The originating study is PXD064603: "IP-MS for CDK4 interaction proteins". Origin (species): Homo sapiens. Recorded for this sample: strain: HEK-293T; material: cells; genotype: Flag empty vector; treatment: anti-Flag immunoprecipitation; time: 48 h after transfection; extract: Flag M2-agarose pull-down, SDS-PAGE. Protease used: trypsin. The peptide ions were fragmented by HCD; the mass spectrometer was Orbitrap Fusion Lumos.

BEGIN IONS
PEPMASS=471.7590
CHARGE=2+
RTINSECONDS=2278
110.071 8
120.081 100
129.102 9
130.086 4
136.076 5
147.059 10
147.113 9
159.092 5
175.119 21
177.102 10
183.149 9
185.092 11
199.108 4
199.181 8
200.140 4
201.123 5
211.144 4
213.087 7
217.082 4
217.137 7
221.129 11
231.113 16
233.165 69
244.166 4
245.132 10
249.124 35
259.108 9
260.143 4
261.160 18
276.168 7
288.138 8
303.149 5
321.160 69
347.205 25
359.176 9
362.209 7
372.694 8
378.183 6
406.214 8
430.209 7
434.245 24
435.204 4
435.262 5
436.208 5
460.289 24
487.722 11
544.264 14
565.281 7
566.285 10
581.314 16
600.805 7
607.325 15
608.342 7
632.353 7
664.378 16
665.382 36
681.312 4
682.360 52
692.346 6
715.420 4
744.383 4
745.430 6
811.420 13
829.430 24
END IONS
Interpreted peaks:
  120.081 imm F
  129.102 y1-18
  130.086 y1-17
  147.113 y1
  221.129 int FT-28
  231.113 int FT-18
  233.165 a2
  249.124 int FT
  260.143 int IC(+71.04)-28
  261.160 b2
  288.138 int IC(+71.04)
  303.149 y2-18
  321.160 y2
  362.209 b3
  406.214 y6-18^2
  434.245 y3
  435.204 int FIC(+71.04)
  581.314 y4
  682.360 y5
  811.420 y6-18
  829.430 y6
Likeliest peptide: IFTFIC(+71.04)K
Assignment confidence: 0.90
Modifications: propionamide on C6 | Calculated monoisotopic mass: 941.5045 Da | Intensity explained: 56% | From protein: PTB domain-containing engulfment adapter protein 1 (GULP1, Q9UBP9) | Residues: 110-116 | Observed mass: 941.503 Da | Stretches of unproven order: none